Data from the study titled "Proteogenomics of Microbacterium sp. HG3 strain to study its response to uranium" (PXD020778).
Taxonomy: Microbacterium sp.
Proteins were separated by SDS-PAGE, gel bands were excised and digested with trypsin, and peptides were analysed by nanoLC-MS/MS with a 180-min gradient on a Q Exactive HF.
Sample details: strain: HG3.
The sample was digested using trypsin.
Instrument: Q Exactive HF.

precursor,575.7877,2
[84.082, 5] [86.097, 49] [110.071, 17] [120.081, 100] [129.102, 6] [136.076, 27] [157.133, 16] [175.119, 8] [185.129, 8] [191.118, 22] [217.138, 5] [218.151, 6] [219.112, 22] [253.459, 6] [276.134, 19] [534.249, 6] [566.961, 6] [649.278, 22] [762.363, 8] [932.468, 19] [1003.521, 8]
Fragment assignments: 218.151 y2, 534.249 y6, 649.278 y7, 762.363 y8, 932.468 y10, 219.112 b2, 276.134 b3, 129.102 y1-18, 191.118 a2, 84.082 imm(K-17), 86.097 imm(L/I), 120.081 imm(F)
Proposed peptide: FAGLLDSGGDAK
Est. probability: 0.70
Close rivals: FAGILDSGGDAK, 0.20
These differ only by I and L, which have the same mass.
Measured neutral mass: 1149.561 Da